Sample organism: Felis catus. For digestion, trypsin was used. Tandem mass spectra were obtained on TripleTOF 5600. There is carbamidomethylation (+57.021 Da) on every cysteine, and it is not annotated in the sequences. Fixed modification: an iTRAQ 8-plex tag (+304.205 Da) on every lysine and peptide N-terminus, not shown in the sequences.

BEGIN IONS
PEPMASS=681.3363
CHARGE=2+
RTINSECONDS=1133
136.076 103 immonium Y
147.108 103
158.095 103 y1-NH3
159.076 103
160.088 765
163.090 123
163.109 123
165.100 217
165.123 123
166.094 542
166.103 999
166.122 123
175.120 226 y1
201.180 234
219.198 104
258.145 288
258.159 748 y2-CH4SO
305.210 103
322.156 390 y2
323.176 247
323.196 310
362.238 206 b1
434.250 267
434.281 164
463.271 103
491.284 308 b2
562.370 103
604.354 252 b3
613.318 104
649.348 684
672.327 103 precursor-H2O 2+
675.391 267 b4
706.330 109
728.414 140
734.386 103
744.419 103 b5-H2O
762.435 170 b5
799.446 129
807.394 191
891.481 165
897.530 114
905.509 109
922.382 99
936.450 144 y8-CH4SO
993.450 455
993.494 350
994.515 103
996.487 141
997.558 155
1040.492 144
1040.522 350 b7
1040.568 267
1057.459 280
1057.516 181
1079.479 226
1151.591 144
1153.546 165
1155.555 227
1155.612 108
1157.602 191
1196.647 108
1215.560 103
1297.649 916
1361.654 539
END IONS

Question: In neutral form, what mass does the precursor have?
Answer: 1360.658 Da, where the mass equals 2 times (m/z − 1.00728).

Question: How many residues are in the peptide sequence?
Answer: 9 residues in total.

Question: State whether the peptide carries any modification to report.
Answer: Yes, specifically oxidation on M8.

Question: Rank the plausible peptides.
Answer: GELASYDM[Oxidation]R (firm)
Likely also present: VVGGGSSGAAPTAAAAPSGVR, charge 3, m/z 682.04; its peaks: 728.414 -> y8, 799.446 -> y9, 905.509 -> b8, 1196.647 -> y14